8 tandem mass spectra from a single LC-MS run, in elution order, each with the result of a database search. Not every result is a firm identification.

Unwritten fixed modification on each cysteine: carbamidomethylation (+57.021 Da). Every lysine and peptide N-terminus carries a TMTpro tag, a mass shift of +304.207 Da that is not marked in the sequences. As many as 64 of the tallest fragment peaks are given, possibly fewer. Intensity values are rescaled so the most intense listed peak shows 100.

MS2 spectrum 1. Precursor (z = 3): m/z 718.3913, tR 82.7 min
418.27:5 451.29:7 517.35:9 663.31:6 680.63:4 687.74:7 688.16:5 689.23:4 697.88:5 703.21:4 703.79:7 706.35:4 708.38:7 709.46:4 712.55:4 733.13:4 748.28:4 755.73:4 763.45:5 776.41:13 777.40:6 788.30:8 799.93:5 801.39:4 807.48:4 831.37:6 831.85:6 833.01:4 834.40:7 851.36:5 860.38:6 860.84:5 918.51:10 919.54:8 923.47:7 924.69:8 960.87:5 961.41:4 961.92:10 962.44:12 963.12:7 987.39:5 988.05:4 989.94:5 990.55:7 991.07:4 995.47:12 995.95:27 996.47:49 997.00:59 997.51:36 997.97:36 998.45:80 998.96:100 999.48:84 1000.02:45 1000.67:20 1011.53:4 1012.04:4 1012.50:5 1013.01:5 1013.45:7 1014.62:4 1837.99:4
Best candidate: GETALFMCSPFRK as its M+1 isotope
Confidence: low
Neutral mass: 2152.152 Da (M+1 peak)
Fragment matches:
451.29	y1
663.31	b4
776.41	b5
777.40	b5 13C
831.37	y11^2
923.47	b6

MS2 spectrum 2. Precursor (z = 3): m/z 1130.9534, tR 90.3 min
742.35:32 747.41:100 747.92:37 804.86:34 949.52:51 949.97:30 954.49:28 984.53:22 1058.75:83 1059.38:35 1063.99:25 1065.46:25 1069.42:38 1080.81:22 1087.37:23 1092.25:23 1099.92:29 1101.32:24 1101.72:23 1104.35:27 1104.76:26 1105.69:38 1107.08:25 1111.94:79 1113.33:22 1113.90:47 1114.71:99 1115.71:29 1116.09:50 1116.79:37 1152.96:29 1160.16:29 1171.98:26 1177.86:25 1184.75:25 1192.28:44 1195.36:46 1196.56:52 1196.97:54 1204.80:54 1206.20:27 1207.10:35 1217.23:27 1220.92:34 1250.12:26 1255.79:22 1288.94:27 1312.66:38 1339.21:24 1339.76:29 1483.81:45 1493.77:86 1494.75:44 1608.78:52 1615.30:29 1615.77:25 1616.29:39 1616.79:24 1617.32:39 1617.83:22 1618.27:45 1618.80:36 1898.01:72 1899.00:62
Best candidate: VVSVLTVTHQDWLN[Deamidated]GKEYTCK
Confidence: low
Neutral mass: 3389.838 Da
Fragment matches:
742.35	b11^2
747.41	y7^2
804.86	y8^2
949.52	b14^2
954.49	y10^2
984.53	b7-18
1195.36	y14^2
1250.12	b17-17^2 or b17-18^2
1483.81	b11
1493.77	y7
1494.75	y7 13C
1608.78	y8
1898.01	b14
1899.00	b14 13C

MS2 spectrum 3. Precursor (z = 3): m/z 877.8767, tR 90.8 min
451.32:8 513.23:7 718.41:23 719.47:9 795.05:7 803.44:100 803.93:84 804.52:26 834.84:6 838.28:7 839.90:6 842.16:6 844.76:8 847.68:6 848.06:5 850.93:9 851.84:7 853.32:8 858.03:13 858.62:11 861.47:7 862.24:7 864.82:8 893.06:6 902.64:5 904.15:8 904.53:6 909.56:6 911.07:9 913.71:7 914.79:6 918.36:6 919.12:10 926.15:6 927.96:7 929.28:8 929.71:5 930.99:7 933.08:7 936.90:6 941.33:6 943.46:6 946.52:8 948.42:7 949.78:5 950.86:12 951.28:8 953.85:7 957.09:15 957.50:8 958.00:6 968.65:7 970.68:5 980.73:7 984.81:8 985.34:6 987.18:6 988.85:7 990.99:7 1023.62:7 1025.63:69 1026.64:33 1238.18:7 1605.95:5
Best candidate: IANILKDNDPPIPVAK as its M+1 isotope
Confidence: low
Neutral mass: 2630.608 Da (M+1 peak)
Fragment matches:
451.32	y1
718.41	y4
719.47	y4 13C
803.44	b9^2
957.09	b12^2
1025.63	y7
1026.64	y7 13C
1605.95	b9

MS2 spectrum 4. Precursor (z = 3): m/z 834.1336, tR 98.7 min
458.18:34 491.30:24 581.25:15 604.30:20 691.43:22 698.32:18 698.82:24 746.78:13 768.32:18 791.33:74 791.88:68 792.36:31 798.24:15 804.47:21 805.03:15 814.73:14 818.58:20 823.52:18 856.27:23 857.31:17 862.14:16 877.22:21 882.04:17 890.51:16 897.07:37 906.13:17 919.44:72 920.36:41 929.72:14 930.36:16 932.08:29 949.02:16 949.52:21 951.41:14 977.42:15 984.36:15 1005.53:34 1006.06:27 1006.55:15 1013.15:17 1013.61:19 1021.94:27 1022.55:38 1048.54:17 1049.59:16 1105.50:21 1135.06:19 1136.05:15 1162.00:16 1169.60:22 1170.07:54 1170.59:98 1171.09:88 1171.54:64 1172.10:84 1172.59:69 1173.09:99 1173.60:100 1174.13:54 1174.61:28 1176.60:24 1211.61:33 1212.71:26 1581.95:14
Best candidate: WLSIN[Deamidated]GEAIYASKPWR
Confidence: very high
Chemical formula: C105[13C]14H180N24[15N]4O30; Theoretical neutral mass: 2499.3771 Da; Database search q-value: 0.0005; Neutral mass: 2499.379 Da
Fragment matches:
458.18	y3
491.30	b1
604.30	b2
691.43	b3
698.82	y9^2
791.33	y11^2
804.47	b4
890.51	y4
919.44	b5
920.36	b5 13C
949.02	y14^2
977.42	y5
1005.53	y15^2
1013.15	b13-18^2
1022.55	b13^2
1048.54	y6
1105.50	b7
1176.60	b8
1211.61	y7
1212.71	y7 13C
1581.95	y11

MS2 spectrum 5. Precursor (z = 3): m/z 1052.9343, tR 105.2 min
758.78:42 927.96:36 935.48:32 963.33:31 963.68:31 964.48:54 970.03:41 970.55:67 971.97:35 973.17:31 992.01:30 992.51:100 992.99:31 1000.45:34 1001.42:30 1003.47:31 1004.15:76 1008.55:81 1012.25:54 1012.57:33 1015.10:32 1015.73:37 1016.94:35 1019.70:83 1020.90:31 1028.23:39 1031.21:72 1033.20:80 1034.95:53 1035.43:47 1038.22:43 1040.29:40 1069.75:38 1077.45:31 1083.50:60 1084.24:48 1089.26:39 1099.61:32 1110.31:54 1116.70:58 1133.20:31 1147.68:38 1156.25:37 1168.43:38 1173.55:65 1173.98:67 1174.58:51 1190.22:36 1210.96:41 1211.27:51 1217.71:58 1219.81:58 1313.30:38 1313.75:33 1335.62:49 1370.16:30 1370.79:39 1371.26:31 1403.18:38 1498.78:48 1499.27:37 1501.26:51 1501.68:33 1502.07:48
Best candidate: LNPNFLVDFGKEPLGPALAHELR as its M+1 isotope
Confidence: moderate
Neutral mass: 3155.781 Da (M+1 peak)
Fragment matches:
963.68	y9
970.03	y15^2
992.01	b12^2
1003.47	b6
1077.45	y17^2
1173.55	y11
1217.71	b8
1370.16	y22^2 or b20^2

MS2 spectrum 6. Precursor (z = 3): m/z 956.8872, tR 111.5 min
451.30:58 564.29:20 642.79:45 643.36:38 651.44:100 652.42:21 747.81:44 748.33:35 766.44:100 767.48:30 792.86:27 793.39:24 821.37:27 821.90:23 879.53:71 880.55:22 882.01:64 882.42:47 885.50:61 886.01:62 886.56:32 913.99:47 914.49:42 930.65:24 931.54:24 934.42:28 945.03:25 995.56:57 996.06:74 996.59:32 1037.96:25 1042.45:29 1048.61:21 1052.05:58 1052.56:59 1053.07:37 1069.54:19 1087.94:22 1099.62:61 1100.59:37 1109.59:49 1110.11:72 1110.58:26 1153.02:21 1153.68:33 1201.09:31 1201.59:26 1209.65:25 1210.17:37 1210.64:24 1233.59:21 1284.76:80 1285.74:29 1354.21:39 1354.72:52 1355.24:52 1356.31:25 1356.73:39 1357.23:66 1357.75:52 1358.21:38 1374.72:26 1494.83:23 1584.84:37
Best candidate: VGTRPINLEPIFQGYIDSLK
Confidence: very high
Chemical formula: C120[13C]14H216N28[15N]4O36; Theoretical neutral mass: 2867.6406 Da; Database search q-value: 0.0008; Neutral mass: 2867.640 Da
Fragment matches:
451.30	y1
564.29	y2
642.79	b9^2
651.44	y3
652.42	y3 13C
747.81	b11^2
766.44	y4
767.48	y4 13C
792.86	y11^2
821.37	b12^2
879.53	y5
880.55	y5 13C
886.01	b13^2
913.99	y13^2 or b14^2
995.56	b15^2
1042.45	y6
1052.56	b16^2
1099.62	y7
1100.59	y7 13C
1109.59	b17^2
1153.02	b18^2
1209.65	b19^2 or y8-18
1233.59	y19^2
1284.76	b9
1285.74	b9 13C
1374.72	y9
1494.83	b11
1584.84	y11

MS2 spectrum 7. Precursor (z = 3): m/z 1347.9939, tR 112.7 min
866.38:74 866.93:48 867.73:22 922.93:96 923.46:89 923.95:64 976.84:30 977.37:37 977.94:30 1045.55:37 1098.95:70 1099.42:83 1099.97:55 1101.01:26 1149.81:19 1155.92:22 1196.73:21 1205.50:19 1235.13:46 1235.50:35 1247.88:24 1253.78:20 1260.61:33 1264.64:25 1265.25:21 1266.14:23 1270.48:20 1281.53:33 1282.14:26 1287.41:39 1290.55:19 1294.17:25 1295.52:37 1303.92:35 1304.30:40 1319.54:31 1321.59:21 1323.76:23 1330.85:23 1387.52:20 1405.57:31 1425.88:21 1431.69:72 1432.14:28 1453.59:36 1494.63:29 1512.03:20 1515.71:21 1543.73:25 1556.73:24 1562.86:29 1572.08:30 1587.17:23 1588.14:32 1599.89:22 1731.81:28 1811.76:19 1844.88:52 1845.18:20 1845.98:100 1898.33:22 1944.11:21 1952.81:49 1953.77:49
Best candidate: DYKPTCMLNIPFPCNFDDFQFCGNK as its M+1 isotope
Confidence: low
Other contenders: DYKPTCMLNIPFPCNFDDFQFCGN[Deamidated]K [very low]
Neutral mass: 4040.960 Da (M+1 peak)
Fragment matches (first sequence):
866.38	b9^2
922.93	b10^2
977.37	y13^2
1045.55	b12^2
1099.42	y15^2
1155.92	y16^2
1196.73	b5-17
1304.30	b16^2
1319.54	y8
1556.73	b20^2
1599.89	b8-18
1731.81	b9
1811.76	y24^2
1844.88	b10
1952.81	y13
1953.77	y13 13C

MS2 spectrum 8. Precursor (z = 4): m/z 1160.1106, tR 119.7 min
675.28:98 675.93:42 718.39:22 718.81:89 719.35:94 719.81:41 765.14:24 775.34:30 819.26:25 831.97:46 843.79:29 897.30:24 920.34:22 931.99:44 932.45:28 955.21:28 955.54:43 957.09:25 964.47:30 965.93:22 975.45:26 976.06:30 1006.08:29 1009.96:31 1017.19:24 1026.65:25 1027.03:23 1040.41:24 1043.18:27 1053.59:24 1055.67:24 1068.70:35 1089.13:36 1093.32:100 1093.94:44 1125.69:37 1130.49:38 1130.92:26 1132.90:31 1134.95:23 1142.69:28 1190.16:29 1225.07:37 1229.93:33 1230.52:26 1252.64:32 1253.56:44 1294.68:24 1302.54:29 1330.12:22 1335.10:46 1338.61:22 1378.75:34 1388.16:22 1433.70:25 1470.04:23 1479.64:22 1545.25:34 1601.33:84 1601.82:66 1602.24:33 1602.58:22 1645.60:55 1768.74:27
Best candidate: NIEFFGGDPSSVTIFGESAGAISVSSLILSPM[Oxidation]AEGLFHK as its M+1 isotope
Confidence: high
Chemical formula: C198[13C]14H329N45[15N]4O64S; Theoretical neutral mass: 4635.4068 Da; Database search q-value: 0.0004; Neutral mass: 4636.413 Da (M+1 peak)
Fragment matches:
718.39	y3-17
775.34	y11^2
831.97	y12^2
931.99	y14^2
955.54	b5
957.09	y25^3
975.45	y15^2
1068.70	y17^2
1130.49	b19^2
1190.16	y32^3
1225.07	y21^2
1252.64	y8
1294.68	b23^2
1378.75	b25-18^2
1388.16	b25^2
1601.33	b29^2
1768.74	b14

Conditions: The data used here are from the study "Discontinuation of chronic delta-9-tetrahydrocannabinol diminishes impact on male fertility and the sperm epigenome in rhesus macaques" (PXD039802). Taxonomy: Macaca mulatta. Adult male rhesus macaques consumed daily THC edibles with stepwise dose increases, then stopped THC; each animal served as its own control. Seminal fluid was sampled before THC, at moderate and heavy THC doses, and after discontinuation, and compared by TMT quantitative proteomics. Sample details: run type: fraction series; material: seminal fluid; mixed conditions: pre-THC, moderate THC, heavy THC and post-discontinuation samples plus pooled reference. Proteolytic enzyme: trypsin. Mass spectrometer used: Orbitrap Fusion. The fragment scans are low resolution (about ±0.5 m/z).